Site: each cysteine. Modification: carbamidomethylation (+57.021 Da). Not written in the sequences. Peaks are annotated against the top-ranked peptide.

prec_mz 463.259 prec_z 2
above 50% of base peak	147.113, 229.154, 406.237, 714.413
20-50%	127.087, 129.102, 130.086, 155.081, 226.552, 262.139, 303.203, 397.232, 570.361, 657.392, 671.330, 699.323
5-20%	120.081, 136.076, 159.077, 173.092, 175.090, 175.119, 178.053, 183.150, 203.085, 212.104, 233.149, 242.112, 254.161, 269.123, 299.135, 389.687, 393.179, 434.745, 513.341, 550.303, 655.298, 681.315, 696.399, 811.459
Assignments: y1 +K = 147.113, y3 +GV = 303.203, y5 +PI = 513.341, y6 +G = 570.361, y7 +S = 657.392, y8 +G = 714.413, y9 +P = 811.459, y9²⁺ = 406.237, y10²⁺ +G = 434.745, b3 +GGP = 212.104, b4 +G = 269.123, y1-H2O = 129.102, y1-NH3 = 130.086, y2-NH3 = 229.154, y8-H2O = 696.399, y9-H2O²⁺ = 397.232, int(GP-CO) = 127.087, int(GP) = 155.081, int(PGS) = 242.112, int(GPGS) = 299.135
Ranking:
#1 GGPGSGPIGVK - 0.99
Modifications: none | Formula: C40H68N12O13 | Backbone bonds with an ion: 8 of 10 | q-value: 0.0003 | Protein: Probable glycine dehydrogenase (decarboxylating) subunit 2 (gcvPB, A0ABX5QRC0) | Residues: 273-283 | Taxon: Fervidobacterium changbaicum | Neutral mass: 924.503 Da | Peptide ends: one end was not made by the enzyme

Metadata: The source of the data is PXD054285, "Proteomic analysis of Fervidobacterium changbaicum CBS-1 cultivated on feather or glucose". Source species: Fervidobacterium changbaicum. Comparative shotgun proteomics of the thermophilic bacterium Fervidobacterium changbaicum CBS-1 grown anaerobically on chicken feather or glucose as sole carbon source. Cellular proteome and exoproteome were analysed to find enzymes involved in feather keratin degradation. Experimental condition: strain: CBS-1; genome: CP026721. Protease used: trypsin. Recorded on Orbitrap Exploris 480.